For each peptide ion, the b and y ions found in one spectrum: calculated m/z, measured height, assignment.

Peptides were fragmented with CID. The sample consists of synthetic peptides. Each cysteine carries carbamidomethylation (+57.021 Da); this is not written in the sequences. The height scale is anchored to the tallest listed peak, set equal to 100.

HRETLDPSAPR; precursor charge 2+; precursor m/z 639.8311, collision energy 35
264.15/1 "y_5^2", 272.17/1 "y_2",
294.17/1 "b_2", 319.17/1 "b_5^2",
321.66/1 "y_6^2", 343.21/1 "y_3",
423.21/1 "b_3", 425.21/1 "b_7^2",
430.24/1 "y_4", 493.25/1 "y_9^2",
504.25/1 "b_9^2", 524.26/1 "b_4",
527.29/100 "y_5", 571.30/1 "y_10^2",
752.37/98 "b_6", 849.42/1 "b_7",
856.45/1 "y_8", 936.45/1 "b_8",
985.49/2 "y_9", 1007.49/1 "b_9",
1104.54/1 "b_10", 1141.60/1 "y_10"

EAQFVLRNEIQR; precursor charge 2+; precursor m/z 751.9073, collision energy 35
303.18/5 "y_2", 329.15/8 "b_3",
416.26/45 "y_3", 422.74/1 "b_7^2",
476.21/8 "b_4", 514.30/4 "y_8^2",
544.28/4 "b_9^2", 545.30/10 "y_4",
575.28/7 "b_5", 587.84/9 "y_9^2",
651.87/6 "y_10^2", 659.35/30 "y_5",
687.39/100 "y_11^2", 688.37/9 "b_6",
815.45/3 "y_6", 844.47/10 "b_7",
928.53/2 "y_7", 958.51/8 "b_8",
1027.60/1 "y_8", 1087.55/54 "b_9",
1174.67/1 "y_9", 1200.64/23 "b_10",
1302.73/1 "y_10", 1328.70/38 "b_11",
1373.76/1 "y_11"

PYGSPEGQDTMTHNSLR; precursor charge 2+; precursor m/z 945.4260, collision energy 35
288.20/1 "y_2", 318.14/4 "b_3",
375.24/7 "y_3", 405.18/12 "b_4",
480.24/1 "y_8^2", 489.28/18 "y_4",
502.23/2 "b_5", 601.78/1 "y_10^2",
626.34/31 "y_5", 630.29/13 "y_11^2",
631.27/11 "b_6", 688.29/2 "b_7",
694.81/3 "y_12^2", 701.29/2 "b_13^2",
727.38/38 "y_6", 743.34/100 "y_13^2",
786.86/24 "y_14^2", 815.37/76 "y_15^2",
816.35/11 "b_8", 858.37/19 "b_16^2",
858.43/19 "y_7", 896.90/35 "y_16^2",
931.38/32 "b_9", 959.47/75 "y_8",
1032.43/3 "b_10", 1074.50/41 "y_9",
1163.47/6 "b_11", 1202.56/12 "y_10",
1259.58/57 "y_11", 1264.52/4 "b_12",
1388.62/7 "y_12", 1401.57/13 "b_13",
1485.68/84 "y_13", 1515.62/9 "b_14",
1572.71/5 "y_14", 1602.65/2 "b_15",
1629.73/10 "y_15", 1715.73/9 "b_16",
1792.79/1 "y_16"